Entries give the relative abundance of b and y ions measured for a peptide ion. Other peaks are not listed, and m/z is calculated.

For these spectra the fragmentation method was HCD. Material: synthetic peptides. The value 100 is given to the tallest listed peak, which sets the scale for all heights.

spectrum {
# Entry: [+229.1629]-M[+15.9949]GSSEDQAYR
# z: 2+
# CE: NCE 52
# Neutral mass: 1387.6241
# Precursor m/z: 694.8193
#m/e	Height	Annotation
175.119	100	y_1
338.182	17	y_2
409.219	17	y_3
434.227	2	b_2
521.259	6	b_3
537.278	84	y_4
608.291	4	b_4
652.305	12	y_5
737.334	3	b_5
781.348	6	y_6
852.361	3	b_6
868.380	11	y_7
955.412	4	y_8
1012.433	13	y_9
}

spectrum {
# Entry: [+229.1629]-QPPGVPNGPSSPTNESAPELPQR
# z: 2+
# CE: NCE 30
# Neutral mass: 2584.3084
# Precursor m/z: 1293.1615
#m/e	Height	Annotation
358.229	28	b_1
400.230	5	y_3
455.282	4	b_2
513.314	5	y_4
609.356	2	b_4
708.424	23	b_5
739.410	7	y_6
897.479	4	y_8
919.520	2	b_7
939.453	5	y_18²⁺
1066.024	2	y_21²⁺
1114.551	100	y_22²⁺
1338.665	5	y_12
1609.782	2	y_15
1666.803	4	y_16
1877.899	18	y_18
}

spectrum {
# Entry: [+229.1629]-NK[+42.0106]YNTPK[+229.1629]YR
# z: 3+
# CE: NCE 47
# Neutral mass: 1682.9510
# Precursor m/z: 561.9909
#m/e	Height	Annotation
175.119	76	y_1
257.663	17	b_2²⁺
338.182	16	y_2
344.213	53	b_1
396.750	15	y_4²⁺
446.740	3	b_5²⁺
504.295	4	y_6²⁺
514.319	100	b_2
585.827	4	y_7²⁺
670.880	5	y_8²⁺
673.895	2	b_7²⁺
677.382	30	b_3
755.427	5	b_8²⁺
791.425	27	b_4
892.473	9	b_5
989.525	1	b_6
1007.584	10	y_6
1170.647	7	y_7
1340.752	3	y_8
}

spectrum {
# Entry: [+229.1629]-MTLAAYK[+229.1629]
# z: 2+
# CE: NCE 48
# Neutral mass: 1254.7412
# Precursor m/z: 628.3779
#m/e	Height	Annotation
361.211	88	b_1
376.276	59	y_1
462.258	100	b_2
539.339	43	y_2
575.342	61	b_3
610.376	27	y_3
646.380	73	b_4
681.413	23	y_4
717.417	23	b_5
794.497	10	y_5
895.545	8	y_6
}

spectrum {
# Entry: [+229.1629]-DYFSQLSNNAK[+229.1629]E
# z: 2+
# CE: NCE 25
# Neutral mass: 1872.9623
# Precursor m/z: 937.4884
#m/e	Height	Annotation
345.197	100	b_1
655.329	50	b_3
863.962	100	b_11²⁺
891.473	50	y_6
983.504	50	b_6
}

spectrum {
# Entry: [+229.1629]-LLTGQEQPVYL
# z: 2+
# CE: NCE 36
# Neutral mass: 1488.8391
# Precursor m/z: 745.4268
#m/e	Height	Annotation
295.165	39	y_2
343.254	13	b_1
456.338	25	b_2
491.286	14	y_4
557.386	37	b_3
614.407	20	b_4
742.466	57	b_5
871.509	52	b_6
999.567	100	b_7
1096.620	5	b_8
1195.688	10	b_9
}